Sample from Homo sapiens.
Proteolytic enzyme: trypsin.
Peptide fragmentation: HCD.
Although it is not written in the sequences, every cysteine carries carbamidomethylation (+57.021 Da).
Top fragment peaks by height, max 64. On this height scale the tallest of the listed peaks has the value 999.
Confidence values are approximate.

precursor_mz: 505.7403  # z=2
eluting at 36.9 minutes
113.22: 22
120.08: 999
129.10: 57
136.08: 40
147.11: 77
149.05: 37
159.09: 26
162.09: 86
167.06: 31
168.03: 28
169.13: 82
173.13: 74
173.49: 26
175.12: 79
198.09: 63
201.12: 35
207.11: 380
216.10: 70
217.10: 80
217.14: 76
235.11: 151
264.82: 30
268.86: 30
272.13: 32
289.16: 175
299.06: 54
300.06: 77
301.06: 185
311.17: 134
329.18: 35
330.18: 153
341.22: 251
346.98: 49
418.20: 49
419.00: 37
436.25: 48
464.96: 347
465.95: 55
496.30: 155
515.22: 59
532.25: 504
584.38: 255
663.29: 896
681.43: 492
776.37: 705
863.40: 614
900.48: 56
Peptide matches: {"FSLMNENR": "99%"}
Calculated monoisotopic mass: 1009.4651 Da | Precursor error: +0.9 ppm | Explained intensity: 62% | Cleavages seen: 7 of 7 | Organism: Homo sapiens
Marked peaks:
ion	m/z
y1	175.12
y2	289.16
y3	418.20
y4	532.25
y5	663.29
y6	776.37
y7	863.40
b2	235.11
y2-NH3	272.13
y4-NH3	515.22
b2-H2O	217.10
b3-H2O	330.18
a2	207.11
internal SL-CO	173.13
internal SL	201.12
immonium F	120.08